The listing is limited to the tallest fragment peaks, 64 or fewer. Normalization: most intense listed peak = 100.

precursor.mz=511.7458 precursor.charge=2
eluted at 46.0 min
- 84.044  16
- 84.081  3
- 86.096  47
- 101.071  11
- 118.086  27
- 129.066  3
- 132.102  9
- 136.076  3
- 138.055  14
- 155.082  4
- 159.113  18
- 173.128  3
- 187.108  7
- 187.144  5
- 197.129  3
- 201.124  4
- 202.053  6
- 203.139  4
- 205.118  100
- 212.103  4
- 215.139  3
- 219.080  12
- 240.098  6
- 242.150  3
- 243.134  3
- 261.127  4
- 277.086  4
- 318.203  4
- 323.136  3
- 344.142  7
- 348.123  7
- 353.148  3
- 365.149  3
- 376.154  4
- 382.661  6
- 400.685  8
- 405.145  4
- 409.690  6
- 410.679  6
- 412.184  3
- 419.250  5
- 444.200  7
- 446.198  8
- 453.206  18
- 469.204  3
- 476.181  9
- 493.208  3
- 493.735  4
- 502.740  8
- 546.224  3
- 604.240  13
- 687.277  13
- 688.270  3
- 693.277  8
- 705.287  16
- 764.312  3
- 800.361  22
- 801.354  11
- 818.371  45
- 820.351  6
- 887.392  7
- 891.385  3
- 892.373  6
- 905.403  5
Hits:
1. AM(ox)EQQTISV: 99%
Chemical formula: C41H71N11O17S
Mass error: +2.0 ppm
Matched intensity: 66%
Protein match: DNA helicase MCM9 (MCM9, Q9NXL9)
Neutral mass: 1021.477 Da
Order taken from the database: A1-M2
Ions assigned: y1 = 118.09, y2 = 205.12, y3 = 318.20, y4 = 419.25, b2 = 219.08, b3 = 348.12, b4 = 476.18, b5 = 604.24, b6 = 705.29, b7 = 818.37, b8 = 905.40, y2-18 = 187.11, b2-64 = 155.08, b4-64 = 412.18, b6-18 = 687.28, b7-18 = 800.36, b8-18 = 887.39, precursor-18^2 = 502.74, int. IS-28 = 173.13, int. TI-28 = 187.14, int. TI-18 = 197.13, int. IS = 201.12, int. TI = 215.14, int. M(ox)E = 277.09, int. M(ox)EQ = 405.15, imm(E-18) = 84.04, imm(L/I) = 86.10, imm(Q) = 101.07
Likely co-fragmented peptide: IM(ox)DSTEAQL [z=2] - y1 = 132.10, b2 = 261.13, b3 = 376.15, b6 = 693.28, b7 = 764.31, b8 = 892.37

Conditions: This one is from Homo sapiens. Recorded for this sample: run type: fraction series; strain: SK-N-MC expressing HLA-A*02:01; material: cells; health: Ewing sarcoma; treatment: interferon gamma; dose: 100 IU/mL; time: 24 h; extract: HLA class I peptides (bb7.2 immunoprecipitation); fraction: 4. Protease digestion: not performed. The instrument was Orbitrap Fusion, and the fragmentation method was HCD.